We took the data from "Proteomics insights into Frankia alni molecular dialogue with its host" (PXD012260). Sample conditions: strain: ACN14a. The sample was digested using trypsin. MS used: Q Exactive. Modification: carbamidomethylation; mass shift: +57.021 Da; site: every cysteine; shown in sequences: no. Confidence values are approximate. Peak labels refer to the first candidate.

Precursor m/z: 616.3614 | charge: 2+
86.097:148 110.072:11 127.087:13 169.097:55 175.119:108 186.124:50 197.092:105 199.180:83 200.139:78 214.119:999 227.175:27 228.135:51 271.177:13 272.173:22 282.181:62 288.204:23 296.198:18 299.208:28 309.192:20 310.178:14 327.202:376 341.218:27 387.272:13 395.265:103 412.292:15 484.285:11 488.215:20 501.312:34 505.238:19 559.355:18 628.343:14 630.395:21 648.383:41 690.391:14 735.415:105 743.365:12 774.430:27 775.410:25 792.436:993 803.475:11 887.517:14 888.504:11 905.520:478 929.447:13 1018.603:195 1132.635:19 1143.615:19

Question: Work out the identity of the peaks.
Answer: Imm-L/I at 86.097, y1 at 175.119, a2 at 186.124, b2-NH3 at 197.092, int. LI-CO at 199.180, int. NL-CO at 200.139, b2 at 214.119, int. LI at 227.175, int. NL at 228.135, y2-NH3 at 271.177, y2 at 288.204, a3 at 299.208, b3-H2O at 309.192, b3-NH3 at 310.178, b3 at 327.202, int. NLI at 341.218, y3 at 387.272, y4-NH3 at 484.285, y4 at 501.312, y5 at 648.383, y6 at 735.415, y7-H2O at 774.430, y7-NH3 at 775.410, y7 at 792.436, y8-H2O at 887.517, y8 at 905.520, y9 at 1018.603

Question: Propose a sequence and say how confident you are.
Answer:
  VNLIGSFNVIR (0.99)